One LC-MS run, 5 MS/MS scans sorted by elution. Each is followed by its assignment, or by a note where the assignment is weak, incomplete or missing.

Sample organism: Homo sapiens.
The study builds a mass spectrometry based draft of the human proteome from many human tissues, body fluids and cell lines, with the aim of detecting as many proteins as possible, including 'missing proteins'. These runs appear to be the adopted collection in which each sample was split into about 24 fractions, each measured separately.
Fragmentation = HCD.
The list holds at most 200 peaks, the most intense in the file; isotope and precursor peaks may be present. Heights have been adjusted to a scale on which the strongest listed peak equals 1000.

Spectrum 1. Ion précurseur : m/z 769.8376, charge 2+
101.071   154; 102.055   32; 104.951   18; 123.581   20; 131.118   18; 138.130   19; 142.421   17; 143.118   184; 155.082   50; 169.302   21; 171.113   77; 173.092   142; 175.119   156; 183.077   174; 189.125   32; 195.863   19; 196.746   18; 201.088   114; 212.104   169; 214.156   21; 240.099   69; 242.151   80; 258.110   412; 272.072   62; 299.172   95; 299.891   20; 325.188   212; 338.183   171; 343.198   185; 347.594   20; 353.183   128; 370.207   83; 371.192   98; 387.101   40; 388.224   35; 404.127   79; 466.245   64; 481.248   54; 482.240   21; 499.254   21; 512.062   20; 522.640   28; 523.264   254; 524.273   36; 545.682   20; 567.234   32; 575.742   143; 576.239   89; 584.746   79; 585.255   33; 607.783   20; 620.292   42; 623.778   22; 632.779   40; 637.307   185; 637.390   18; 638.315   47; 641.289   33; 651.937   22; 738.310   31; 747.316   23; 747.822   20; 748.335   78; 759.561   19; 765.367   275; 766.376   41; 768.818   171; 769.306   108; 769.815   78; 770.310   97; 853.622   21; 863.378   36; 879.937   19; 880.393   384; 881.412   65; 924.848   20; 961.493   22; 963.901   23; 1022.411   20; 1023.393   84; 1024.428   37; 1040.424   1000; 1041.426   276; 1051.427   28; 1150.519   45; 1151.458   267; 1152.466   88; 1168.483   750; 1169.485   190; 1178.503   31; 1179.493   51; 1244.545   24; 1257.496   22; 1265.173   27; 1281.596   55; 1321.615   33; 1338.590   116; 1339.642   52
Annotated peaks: 1040.424 y8, 1168.483 y9, 258.110 b3, 880.393 y7, 1041.426 y8 isotope, 765.367 y6, 1151.458 y9-NH3, 523.264 y4, 1169.485 y9 isotope, 637.307 y5, 343.198 a4, 143.118 internal-GL-CO, 183.077 b2-H2O, 338.183 y2, 175.119 y1, 101.071 immonium Q, 575.742 y9-H2O++, 173.092 a2, 353.183 b4-H2O, 1338.590 y11, 201.088 b2, 371.192 b4, 299.172 internal-GLQ, 576.239 y9-H2O++ isotope, 1152.466 y9-NH3 isotope, 1023.393 y8-NH3, 370.207 internal-AGLQ, 242.151 internal-LQ, 404.127 internal-QC(+57.02)D, 584.746 y9++, 748.335 y6-NH3, 171.113 internal-GL, 240.099 b3-H2O, 466.245 y3, 638.315 y5 isotope, 766.376 y6 isotope, 632.779 y10-NH3++, 641.289 y10++, 102.055 a1, 214.156 internal-LQ-CO, 499.254 b5, 1022.411 y8-H2O
Rank 1: EAGLQC(+57.02)DQNGQYR (confidence 0.99)

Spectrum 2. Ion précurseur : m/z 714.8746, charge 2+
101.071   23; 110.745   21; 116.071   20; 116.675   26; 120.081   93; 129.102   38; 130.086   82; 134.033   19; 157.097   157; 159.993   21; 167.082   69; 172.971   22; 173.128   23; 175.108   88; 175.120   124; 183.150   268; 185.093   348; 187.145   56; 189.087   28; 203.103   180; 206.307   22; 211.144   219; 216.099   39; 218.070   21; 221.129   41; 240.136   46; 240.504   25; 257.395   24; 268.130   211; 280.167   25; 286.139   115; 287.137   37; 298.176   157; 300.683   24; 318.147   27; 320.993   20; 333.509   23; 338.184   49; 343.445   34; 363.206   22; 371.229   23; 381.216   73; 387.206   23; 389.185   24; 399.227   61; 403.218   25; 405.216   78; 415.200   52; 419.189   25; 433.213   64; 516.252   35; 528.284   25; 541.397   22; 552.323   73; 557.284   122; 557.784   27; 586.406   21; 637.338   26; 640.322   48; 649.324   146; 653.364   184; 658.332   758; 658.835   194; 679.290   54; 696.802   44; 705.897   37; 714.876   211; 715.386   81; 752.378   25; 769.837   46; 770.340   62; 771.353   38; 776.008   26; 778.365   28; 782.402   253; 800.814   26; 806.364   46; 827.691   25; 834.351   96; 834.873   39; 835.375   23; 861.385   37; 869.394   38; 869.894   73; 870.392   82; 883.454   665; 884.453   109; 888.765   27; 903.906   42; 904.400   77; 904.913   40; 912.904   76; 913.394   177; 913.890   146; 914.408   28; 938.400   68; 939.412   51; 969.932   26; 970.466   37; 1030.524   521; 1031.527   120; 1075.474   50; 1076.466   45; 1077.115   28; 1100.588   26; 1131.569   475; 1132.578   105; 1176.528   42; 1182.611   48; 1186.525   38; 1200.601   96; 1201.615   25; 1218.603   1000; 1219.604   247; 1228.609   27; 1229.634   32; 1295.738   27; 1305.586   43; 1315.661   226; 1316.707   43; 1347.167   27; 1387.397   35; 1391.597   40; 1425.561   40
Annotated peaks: 1218.603 y10, 658.332 y11++, 883.454 y7, 1030.524 y8, 1131.569 y9, 185.093 internal-PS, 183.150 a2, 782.402 y6, 1219.604 y10 isotope, 1315.661 y11, 211.144 b2, 714.876 parent++, 268.130 internal-PST-H2O, 658.835 y11++ isotope, 653.364 y5, 203.103 internal-TT, 157.097 internal-PS-CO, 298.176 b3, 649.324 y11-H2O++, 175.120 y1, 557.284 y9-H2O++, 1031.527 y8 isotope, 286.139 internal-PST, 884.453 y7 isotope, 1132.578 y9 isotope, 1200.601 y10-H2O, 120.081 immonium F, 175.108 internal-TT-CO, 381.216 b4-H2O, 167.082 internal-PS-H2O, 433.213 internal-PSTF, 399.227 b4, 338.184 y2, 189.087 internal-ST, 557.784 y9-H2O++ isotope, 528.284 b5-H2O, 280.167 b3-H2O, 371.229 a4
Rank 1: LPSTFTETTLYR (confidence 0.99)

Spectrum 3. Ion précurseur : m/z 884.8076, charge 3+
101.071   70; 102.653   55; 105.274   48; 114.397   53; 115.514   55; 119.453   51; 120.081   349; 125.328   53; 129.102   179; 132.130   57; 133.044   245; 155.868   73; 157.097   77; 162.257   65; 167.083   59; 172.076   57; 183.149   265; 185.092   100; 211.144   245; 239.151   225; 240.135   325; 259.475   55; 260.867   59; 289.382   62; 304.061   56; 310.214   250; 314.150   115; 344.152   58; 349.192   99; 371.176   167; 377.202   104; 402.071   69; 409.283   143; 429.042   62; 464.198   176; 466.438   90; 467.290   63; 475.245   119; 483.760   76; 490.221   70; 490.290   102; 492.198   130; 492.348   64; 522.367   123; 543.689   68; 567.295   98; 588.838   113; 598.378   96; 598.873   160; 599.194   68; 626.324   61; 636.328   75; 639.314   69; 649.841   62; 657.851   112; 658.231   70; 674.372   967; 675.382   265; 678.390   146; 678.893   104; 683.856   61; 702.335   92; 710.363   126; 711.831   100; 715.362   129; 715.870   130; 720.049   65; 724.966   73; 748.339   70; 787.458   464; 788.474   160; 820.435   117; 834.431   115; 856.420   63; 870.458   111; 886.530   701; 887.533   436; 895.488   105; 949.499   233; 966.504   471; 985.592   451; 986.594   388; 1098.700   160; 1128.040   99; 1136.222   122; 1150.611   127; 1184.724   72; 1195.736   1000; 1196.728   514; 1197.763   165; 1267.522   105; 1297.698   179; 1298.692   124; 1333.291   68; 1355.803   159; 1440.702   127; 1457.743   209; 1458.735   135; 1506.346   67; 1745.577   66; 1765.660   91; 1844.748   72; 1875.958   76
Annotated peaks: 1195.736 y11, 674.372 y6, 886.530 y8, 1196.728 y11 isotope, 966.504 b9, 787.458 y7, 985.592 y9, 887.533 y8 isotope, 986.594 y9 isotope, 120.081 immonium F, 240.135 b2-NH3, 183.149 internal-PI-CO, 310.214 internal-PLV, 211.144 internal-PI, 133.044 immonium C(cam), 239.151 b2-H2O, 129.102 y1-H2O, 371.176 internal-C(+57.02)PL, 1098.700 y10, 678.390 y12++, 409.283 internal-PLVV, 1150.611 b11, 522.367 internal-PLVVL, 475.245 b9-NH3++, 834.431 b15++, 870.458 y16-H2O++, 377.202 y3, 678.893 y12++ isotope, 490.290 y4, 185.092 internal-PS, 567.295 b11-NH3++, 598.378 y11++, 702.335 internal-PSFC(+57.02)PL, 157.097 internal-PS-CO, 483.760 b9++, 101.071 a1, 639.314 internal-PIAQNN(+0.98), 467.290 b4, 167.083 internal-PS-H2O
Rank 1: QKPIAQNN(+0.98)APSFC(+57.02)PLVVLPSLTEK (confidence 0.30) or QKPIAQN(+0.98)NAPSFC(+57.02)PLVVLPSLTEK (confidence 0.30) or QKPIAQ(+0.98)NNAPSFC(+57.02)PLVVLPSLTEK (confidence 0.20) or something else (confidence 0.20)
The site of the modification is ambiguous.

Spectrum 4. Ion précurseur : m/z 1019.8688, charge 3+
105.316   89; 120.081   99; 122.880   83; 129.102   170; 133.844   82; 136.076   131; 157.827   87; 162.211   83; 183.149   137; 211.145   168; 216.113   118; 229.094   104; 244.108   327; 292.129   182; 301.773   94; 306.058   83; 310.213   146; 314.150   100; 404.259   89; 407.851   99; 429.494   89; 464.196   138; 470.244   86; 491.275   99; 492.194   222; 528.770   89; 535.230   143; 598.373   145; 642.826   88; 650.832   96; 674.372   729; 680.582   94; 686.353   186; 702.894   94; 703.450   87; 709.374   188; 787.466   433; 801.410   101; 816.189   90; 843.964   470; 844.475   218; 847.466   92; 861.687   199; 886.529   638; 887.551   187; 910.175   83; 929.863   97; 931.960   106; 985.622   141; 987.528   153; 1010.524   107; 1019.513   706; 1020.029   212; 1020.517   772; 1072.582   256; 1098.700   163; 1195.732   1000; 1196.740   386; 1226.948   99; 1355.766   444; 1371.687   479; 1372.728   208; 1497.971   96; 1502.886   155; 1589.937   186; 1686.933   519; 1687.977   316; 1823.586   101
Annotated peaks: 1195.732 y11, 674.372 y6, 886.529 y8, 1686.933 y15, 1371.687 b12, 843.964 y15++, 1355.766 y12, 787.466 y7, 1196.740 y11 isotope, 244.108 b2, 1072.582 b9, 492.194 internal-PSFC(+57.02), 686.353 b12++, 292.129 internal-YQ, 129.102 y1-H2O, 211.145 internal-PI, 1098.700 y10, 310.213 internal-PLV, 598.373 y11++, 535.230 b4, 183.149 internal-PI-CO, 136.076 immonium Y, 216.113 a2, 229.094 internal-NN, 314.150 internal-AQN, 120.081 immonium F, 650.832 b11++, 470.244 internal-C(+57.02)PLV
Rank 1: GWYQKPIAQNNAPSFC(+57.02)PLVVLPSLTEK (confidence 0.90)

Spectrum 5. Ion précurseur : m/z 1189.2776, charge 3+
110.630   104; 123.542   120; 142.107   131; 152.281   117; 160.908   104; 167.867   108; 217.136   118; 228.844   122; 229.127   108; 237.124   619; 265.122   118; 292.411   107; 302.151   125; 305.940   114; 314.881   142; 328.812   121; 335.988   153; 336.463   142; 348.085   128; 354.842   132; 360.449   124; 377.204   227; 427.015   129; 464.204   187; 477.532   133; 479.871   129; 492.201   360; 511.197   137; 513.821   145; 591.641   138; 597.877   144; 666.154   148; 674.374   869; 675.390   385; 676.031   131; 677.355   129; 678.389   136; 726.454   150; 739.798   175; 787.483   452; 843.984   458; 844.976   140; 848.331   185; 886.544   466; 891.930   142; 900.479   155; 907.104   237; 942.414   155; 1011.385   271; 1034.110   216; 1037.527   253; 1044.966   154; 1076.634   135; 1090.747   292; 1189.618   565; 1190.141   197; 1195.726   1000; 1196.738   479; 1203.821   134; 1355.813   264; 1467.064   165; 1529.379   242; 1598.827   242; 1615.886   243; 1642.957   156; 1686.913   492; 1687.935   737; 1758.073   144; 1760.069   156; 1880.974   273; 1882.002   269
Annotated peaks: 1195.726 y11, 674.374 y6, 237.124 a2, 1686.913 y15, 1196.738 y11 isotope, 886.544 y8, 377.204 y3, 678.389 y12++, 302.151 internal-PFG, 265.122 b2
Rank 1: TYPFGWYQKPIAQNNAPSFC(+57.02)PLVVLPSLTEK (confidence 0.60) or something else (confidence 0.40)